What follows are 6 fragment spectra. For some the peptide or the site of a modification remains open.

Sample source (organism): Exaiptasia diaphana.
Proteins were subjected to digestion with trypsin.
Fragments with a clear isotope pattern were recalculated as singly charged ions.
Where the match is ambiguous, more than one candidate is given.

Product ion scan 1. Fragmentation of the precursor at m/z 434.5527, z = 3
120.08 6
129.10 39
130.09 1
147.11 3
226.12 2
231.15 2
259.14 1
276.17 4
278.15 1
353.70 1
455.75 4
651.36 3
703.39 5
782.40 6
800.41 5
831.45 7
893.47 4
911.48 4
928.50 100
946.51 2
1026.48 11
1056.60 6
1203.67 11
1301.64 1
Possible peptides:
- FKPQS(ph)RLSMK 0.60
- FKPQSRLS(ph)MK 0.35
Protein: Failed axon connections protein (A0A913XQ18)
Marked peaks under the best match:
y8-H3PO4 928.50
y1-H2O 129.10
y8 1026.48
y7-H3PO4 831.45
imm(F) 120.08
y9-H3PO4 1056.60
y6-H3PO4 703.39
b2 276.17
y1 147.11
PQ internal 226.12
y1-NH3 130.09
y2 278.15
b2-NH3 259.14
precursor 1301.64

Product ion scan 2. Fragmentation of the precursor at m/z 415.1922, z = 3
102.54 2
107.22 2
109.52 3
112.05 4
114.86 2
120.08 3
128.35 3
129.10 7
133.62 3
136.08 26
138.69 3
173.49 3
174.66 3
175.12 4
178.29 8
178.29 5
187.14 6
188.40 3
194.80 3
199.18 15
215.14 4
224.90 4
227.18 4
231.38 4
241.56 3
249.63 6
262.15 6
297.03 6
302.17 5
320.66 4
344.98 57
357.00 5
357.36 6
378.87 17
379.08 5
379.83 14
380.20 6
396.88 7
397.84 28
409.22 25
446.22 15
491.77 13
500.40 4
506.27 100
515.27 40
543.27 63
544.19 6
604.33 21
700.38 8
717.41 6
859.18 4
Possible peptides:
- YGRS(ph)PPPFSR 0.99
Modified residues: phosphorylation on S4
Molecular formula: C53H79N16O17P
Share of listed intensity explained: 46%
Bond coverage: 6 of 9
Protein: Uncharacterized protein (A0A913XY91)
Marked peaks:
y4 506.27
b5-H3PO4 543.27
imm(Y) 136.08
y3 409.22
b4-H3PO4 446.22
y9-H3PO4^2 491.77
y6 700.38
y2 262.15
b4 544.19
y5^2 302.17
b6-H3PO4^2 320.66
y1 175.12
imm(F) 120.08

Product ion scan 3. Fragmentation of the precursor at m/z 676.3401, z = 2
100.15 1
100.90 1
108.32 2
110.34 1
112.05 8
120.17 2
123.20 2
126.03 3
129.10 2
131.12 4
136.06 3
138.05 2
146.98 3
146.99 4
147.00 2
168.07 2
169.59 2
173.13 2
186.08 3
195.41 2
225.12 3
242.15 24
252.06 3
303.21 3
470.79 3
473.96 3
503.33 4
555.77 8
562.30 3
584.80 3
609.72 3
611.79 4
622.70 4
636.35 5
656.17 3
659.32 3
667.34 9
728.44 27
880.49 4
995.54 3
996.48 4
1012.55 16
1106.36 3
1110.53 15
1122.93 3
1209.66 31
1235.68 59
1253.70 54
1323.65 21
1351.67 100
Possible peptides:
- LQNTS(ph)PQSLRK 0.95
Modified residues: phosphorylation on S5
Molecular formula: C53H95N18O21P
Share of listed intensity explained: 45%
Bond coverage: 5 of 10
Marked peaks:
precursor 1351.67
y6 728.44
b2 242.15
y9-H3PO4 1012.55
y9 1110.53
precursor-H2O^2 667.34
y9^2 555.77
y8 996.48
y4 503.33
b2-NH3 225.12
y2 303.21
y1-H2O 129.10

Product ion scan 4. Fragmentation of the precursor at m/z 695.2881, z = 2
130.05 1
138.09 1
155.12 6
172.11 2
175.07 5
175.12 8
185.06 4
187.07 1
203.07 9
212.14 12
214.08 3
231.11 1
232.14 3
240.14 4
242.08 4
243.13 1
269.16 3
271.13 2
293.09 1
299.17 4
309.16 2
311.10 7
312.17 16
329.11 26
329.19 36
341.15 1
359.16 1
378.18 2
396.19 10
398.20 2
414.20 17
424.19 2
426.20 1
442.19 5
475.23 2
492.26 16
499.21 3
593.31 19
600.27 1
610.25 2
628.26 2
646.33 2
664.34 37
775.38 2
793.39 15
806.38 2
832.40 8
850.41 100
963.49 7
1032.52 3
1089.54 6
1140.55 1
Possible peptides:
- DSGS(ph)IGEATYPGR 0.99
Modified residues: phosphorylation on S4
Molecular formula: C54H85N16O25P
Share of listed intensity explained: 79%
Bond coverage: 10 of 12
Protein: G-protein coupled receptors family 1 profile domain-containing protein (A0A913X7H3)
Marked peaks:
y8 850.41
y6 664.34
y3 329.19
b4-H3PO4 329.11
y5 593.31
y4 492.26
y3-NH3 312.17
y7 793.39
b2 203.07
y8-H2O 832.40
y1 175.12
y9 963.49
y11-H3PO4 1089.54
a2 175.07
b5-H3PO4 442.19
b3-H2O 242.08
b2-H2O 185.06
y10-H3PO4 1032.52
y2 232.14
b6-H3PO4 499.21
y7-H2O 775.38
y4-NH3 475.23
y6-H2O 646.33
b7-H3PO4 628.26
GEAT internal 359.16
GE internal 187.07

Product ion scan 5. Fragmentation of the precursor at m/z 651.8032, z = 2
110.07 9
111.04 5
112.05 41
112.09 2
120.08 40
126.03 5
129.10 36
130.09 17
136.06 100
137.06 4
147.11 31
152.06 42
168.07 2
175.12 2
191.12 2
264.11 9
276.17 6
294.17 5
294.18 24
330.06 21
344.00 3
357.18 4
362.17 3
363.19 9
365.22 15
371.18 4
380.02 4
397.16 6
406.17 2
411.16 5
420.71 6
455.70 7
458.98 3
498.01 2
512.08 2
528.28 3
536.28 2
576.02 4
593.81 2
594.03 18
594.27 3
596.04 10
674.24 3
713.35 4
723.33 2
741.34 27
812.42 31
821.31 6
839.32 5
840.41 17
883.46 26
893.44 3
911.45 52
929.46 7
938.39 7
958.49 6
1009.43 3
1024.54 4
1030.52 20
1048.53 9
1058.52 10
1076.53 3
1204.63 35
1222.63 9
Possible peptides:
- RHS(ph)SGSFVAFK 0.65
- RHSS(ph)GSFVAFK 0.35
Protein: Diacylglycerol kinase (A0A913XD57)
Marked peaks under the best match:
b9-H3PO4 911.45
imm(F) 120.08
y1-H2O 129.10
y1 147.11
b7-H3PO4 741.34
y2 294.18
b8-H3PO4 840.41
y1-NH3 130.09
y3 365.22
b10-H3PO4 1058.52
b3-H3PO4 363.19
y10-H3PO4 1048.53
imm(H) 110.07
b8 938.39
b7-H2O 821.31
y2-H2O 276.17
b8-H3PO4^2 420.71
b2 294.17
b7 839.32
b7-H2O^2 411.16
b7-H3PO4^2 371.18
b6-H3PO4 594.27
b6-H2O 674.24
b9 1009.43
imm(R-NH3) 112.09

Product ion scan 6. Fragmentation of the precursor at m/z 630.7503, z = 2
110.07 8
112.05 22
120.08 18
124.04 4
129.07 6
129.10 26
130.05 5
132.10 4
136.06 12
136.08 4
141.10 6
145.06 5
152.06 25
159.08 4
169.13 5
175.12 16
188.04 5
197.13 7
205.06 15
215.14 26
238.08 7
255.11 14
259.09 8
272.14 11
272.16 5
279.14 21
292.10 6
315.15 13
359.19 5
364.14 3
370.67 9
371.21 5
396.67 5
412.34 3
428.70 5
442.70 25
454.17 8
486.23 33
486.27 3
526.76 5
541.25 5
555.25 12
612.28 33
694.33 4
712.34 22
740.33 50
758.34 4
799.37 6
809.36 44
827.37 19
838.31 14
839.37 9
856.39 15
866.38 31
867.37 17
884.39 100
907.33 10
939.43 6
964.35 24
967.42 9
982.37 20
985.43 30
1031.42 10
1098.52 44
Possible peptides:
- DRVDS(ph)GQSGM(ox)L 0.99
Modified residues: phosphorylation on S5 and oxidation on M10
Molecular formula: C45H78N15O23PS
Share of listed intensity explained: 51%
Bond coverage: 6 of 10
Marked peaks:
b9-H3PO4 884.39
b7-H3PO4 740.33
b4 486.23
b6-H3PO4 612.28
y2-CH4SO 215.14
b9-H3PO4^2 442.70
b9-H2O 964.35
y2 279.14
b9 982.37
b8-H3PO4 827.37
GM(ox) internal 205.06
b2-NH3 255.11
b7 838.31
b5-H3PO4 555.25
b2 272.14
b10-H3PO4 1031.42
b8-H2O 907.33
b7-H3PO4^2 370.67
b8-H2O^2 454.17
SGM(ox) internal 292.10
y3-CH4SO 272.16
y4-CH4SO 359.19
b3 371.21
SG internal 145.06
y1 132.10